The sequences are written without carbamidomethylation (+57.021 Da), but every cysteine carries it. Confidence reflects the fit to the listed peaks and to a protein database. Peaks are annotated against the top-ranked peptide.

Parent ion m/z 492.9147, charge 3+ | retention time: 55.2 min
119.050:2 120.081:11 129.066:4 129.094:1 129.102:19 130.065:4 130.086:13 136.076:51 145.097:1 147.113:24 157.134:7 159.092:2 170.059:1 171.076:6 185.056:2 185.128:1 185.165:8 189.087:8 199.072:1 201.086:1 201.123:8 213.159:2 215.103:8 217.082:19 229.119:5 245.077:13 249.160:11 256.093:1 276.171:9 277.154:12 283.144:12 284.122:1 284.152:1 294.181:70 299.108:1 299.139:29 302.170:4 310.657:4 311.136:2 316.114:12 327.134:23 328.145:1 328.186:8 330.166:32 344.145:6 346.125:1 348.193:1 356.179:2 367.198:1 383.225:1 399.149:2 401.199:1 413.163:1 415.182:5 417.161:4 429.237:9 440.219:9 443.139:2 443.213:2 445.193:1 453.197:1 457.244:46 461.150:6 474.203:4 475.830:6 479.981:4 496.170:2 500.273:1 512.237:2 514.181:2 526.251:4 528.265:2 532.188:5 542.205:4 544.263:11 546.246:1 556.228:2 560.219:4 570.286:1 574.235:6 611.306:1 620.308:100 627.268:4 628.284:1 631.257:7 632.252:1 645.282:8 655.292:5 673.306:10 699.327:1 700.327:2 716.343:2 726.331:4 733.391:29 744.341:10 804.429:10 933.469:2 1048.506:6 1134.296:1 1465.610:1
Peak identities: 120.08 = Imm-F, 129.10 = y1-H2O, 130.09 = y1-NH3, 136.08 = Imm-Y, 147.11 = y1, 157.13 = int AI-CO, 185.13 = int AI, 185.17 = int IV-CO, 189.09 = a2, 199.07 = b2-H2O, 201.09 = int EA, 201.12 = int DI-CO, 213.16 = int IV, 215.10 = int VD, 217.08 = b2, 229.12 = int DI, 245.08 = int DE, 276.17 = y2-H2O, 277.15 = y2-NH3, 294.18 = y2, 299.14 = int YY-CO, 302.17 = a3, 310.66 = y4++, 316.11 = int DEA, 327.13 = int YY, 328.19 = int DIV, 330.17 = b3, 344.15 = int VDE, 348.19 = int AIY, 367.20 = y5++, 415.18 = int VDEA, 429.24 = b4, 440.22 = y3-NH3, 443.21 = int DIVD, 457.24 = y3, 474.20 = int YYF, 526.25 = b5-H2O, 544.26 = b5, 620.31 = y4, 655.29 = b6-H2O, 673.31 = b6, 716.34 = a7, 726.33 = b7-H2O, 733.39 = y5, 744.34 = b7, 804.43 = y6, 933.47 = y7, 1048.51 = y8
First choice: TDIVDEAIYYFK (very high, 99%)
Formula: C70H101N13O22
Calculated monoisotopic mass: 1475.7184 Da
Mass error: +2.6 ppm
Intensity explained: 82%
Bonds covered: 10 of 11
Source protein: Actin-related protein 2/3 complex subunit 3 (ARPC3, O15145)
Residues: 39-50
Neutral mass: 1475.722 Da

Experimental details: The material is from Homo sapiens. Fragmentation | HCD.